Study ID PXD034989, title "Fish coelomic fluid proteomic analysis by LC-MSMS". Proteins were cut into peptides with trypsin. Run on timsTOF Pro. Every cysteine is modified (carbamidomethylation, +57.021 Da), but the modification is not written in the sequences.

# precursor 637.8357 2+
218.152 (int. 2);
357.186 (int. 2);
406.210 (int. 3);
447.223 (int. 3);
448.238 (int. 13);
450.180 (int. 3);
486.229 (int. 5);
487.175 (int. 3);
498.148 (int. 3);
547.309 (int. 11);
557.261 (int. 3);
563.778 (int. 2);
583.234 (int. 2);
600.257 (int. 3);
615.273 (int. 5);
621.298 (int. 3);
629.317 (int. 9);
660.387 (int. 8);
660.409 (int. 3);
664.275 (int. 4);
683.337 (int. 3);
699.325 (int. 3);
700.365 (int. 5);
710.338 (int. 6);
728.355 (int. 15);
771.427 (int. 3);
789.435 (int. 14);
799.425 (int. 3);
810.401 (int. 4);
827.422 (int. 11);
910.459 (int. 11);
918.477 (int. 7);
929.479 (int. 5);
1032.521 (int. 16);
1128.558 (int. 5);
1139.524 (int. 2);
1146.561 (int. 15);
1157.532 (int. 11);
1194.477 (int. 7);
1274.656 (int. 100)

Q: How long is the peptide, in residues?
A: The peptide is 11 residues long.

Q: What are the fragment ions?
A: y2 at 218.152, y4 at 448.238, y5 at 547.309, y6 at 660.387, y7 at 789.435, y8 at 918.477, y9 at 1032.521, y10 at 1146.561, b3 at 357.186, b4 at 486.229, b5 at 615.273, b6 at 728.355, b7 at 827.422, b10 at 1128.558, y7-H2O at 771.427, b6-H2O at 710.338, b7-NH3 at 810.401, b8-H2O at 910.459, a6 at 700.365, a7 at 799.425, p-NH3++ at 629.317, p at 1274.656, int(NNEE) at 487.175

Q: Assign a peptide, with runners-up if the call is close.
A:
1) KNNEELVTEAK [very strong, 99%]

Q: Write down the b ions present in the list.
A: b3, b4, b5, b6, b7 and b10.

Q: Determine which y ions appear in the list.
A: y2, y4, y5, y6, y7, y8, y9 and y10.

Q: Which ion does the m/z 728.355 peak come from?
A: The peak at m/z 728.355 is b6: the first 6 residues (KNNEEL), charge 1+.

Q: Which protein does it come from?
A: Apple domain-containing protein (A0A8C9Y226, Sander lucioperca), residues 211 to 221 (shared; other genes: 1).